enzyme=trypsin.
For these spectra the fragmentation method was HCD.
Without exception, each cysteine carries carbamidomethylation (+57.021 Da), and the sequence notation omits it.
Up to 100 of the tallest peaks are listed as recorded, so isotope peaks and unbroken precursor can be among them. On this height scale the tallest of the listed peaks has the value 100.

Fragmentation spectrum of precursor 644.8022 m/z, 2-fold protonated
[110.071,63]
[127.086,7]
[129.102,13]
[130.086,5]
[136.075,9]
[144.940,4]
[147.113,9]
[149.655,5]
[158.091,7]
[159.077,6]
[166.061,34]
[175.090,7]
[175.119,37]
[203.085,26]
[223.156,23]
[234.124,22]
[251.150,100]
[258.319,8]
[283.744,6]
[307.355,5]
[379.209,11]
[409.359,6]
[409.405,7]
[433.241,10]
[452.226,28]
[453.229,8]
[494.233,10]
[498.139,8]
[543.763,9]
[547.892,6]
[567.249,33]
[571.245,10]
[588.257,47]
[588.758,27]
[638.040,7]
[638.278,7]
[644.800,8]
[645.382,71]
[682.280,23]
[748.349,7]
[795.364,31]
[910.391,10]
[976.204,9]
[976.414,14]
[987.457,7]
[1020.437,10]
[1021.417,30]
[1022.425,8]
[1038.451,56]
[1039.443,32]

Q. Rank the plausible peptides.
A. LHQDIN(deam)DYNR (prob. 99%)

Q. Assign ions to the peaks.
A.
- 251.150: b(2)
- 110.071: imm H
- 1038.451: y(8)
- 588.257: y(9)²⁺
- 175.119: y(1)
- 567.249: y(4)
- 795.364: y(6)
- 1021.417: y(8)-NH3
- 452.226: y(3)
- 588.758: y(9)²⁺ iso1
- 223.156: a(2)
- 682.280: y(5)
- 379.209: b(3)
- 494.233: b(4)
- 1020.437: y(8)-H2O
- 910.391: y(7)
- 136.075: imm Y
- 644.800: precursor²⁺
- 453.229: y(3) iso1
- 1022.425: y(8)-NH3 iso1
- 158.091: y(1)-NH3